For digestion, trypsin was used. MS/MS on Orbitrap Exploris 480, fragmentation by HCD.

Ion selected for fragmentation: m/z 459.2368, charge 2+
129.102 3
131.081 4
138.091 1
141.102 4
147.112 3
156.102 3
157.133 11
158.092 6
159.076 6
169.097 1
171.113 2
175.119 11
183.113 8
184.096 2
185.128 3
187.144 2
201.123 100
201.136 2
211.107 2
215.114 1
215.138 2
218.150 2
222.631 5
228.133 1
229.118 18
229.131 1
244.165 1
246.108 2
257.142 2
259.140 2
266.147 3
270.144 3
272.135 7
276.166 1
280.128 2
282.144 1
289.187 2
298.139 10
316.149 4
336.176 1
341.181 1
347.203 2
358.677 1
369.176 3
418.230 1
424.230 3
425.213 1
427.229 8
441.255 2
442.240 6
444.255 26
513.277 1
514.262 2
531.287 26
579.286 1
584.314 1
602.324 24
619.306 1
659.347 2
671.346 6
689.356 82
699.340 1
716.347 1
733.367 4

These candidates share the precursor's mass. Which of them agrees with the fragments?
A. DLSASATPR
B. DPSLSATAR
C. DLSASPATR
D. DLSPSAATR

C, that is, DLSASPATR.

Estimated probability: 0.99
Fragment matches:
int SA-CO 131.081
int PA-CO 141.102
y1-NH3 158.092
int SA 159.076
int PA 169.097
y1 175.119
a2 201.123
b2-H2O 211.107
y4^2 222.631
b2 229.118
int SAS 246.108
y5-H2O^2 257.142
y2-NH3 259.140
y5^2 266.147
int PAT 270.144
y2 276.166
b3-H2O 298.139
b3 316.149
y7-H2O^2 336.176
y3 347.203
b4-H2O 369.176
y4-NH3 427.229
y4 444.255
y5-H2O 513.277
y5-NH3 514.262
y5 531.287
y6-H2O 584.314
y6 602.324
y7-H2O 671.346
y7 689.356